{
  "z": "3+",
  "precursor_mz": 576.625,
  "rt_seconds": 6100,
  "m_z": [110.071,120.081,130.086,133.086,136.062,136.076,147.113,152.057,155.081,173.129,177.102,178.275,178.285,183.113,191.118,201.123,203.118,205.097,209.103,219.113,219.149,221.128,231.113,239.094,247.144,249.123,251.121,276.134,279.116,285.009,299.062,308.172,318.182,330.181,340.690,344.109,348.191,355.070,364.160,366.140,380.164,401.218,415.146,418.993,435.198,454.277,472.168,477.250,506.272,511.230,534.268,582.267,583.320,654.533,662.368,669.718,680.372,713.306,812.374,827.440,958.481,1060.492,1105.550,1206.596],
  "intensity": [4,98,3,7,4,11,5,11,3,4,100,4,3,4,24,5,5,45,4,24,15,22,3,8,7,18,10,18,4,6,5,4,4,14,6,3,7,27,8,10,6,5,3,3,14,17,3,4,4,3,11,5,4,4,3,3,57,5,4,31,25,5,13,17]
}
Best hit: GFAFVTFMFPEHAVK
Chance of being right: 0.99
Modifications: none; Elemental formula: C85H118N18O19S; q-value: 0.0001; Protein's organism: Mus musculus; Order taken from the database: G1-F2, F4-V5, H12-V14
Fragment ions: 110.071 is imm(H), 120.081 is imm(F), 130.086 is y1-NH3, 147.113 is y1, 173.129 is internal VT-CO, 177.102 is a2, 183.113 is internal VT-H2O, 191.118 is internal FA-CO, 201.123 is internal VT, 205.097 is b2, 209.103 is internal HA, 219.113 is internal FA, 219.149 is internal FV-CO, 221.128 is internal TF-CO, 231.113 is internal TF-H2O, 247.144 is internal FV, 249.123 is internal TF, 251.121 is internal FM-CO, 276.134 is b3, 279.116 is internal FM, 308.172 is internal HAV, 318.182 is internal AFV, 330.181 is internal FVT-H2O, 340.690 is y6++, 348.191 is internal FVT, 364.160 is internal PEH, 380.164 is internal TFM, 435.198 is internal PEHA, 454.277 is y4, 511.230 is internal FPEH, 534.268 is internal PEHAV, 583.320 is y5, 662.368 is y6-H2O, 680.372 is y6, 827.440 is y7, 958.481 is y8, 1105.550 is y9, 1206.596 is y10

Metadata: The sample was taken from Mus musculus. Proximity labelling (BioID with BioSITe peptide enrichment) in mouse fibroblasts maps proteins at the nuclear lamina and lamin-associated domains (LADs). Cells expressing BirA-m6A-tracer with DD-Dam-LMNB1 were grown with or without shield-1 ligand, and compared with LAP2β-BioID and BirA-m6A-tracer-only controls. The protein sample was treated with trypsin for digestion. Fragmentation: HCD; instrument: LTQ Orbitrap.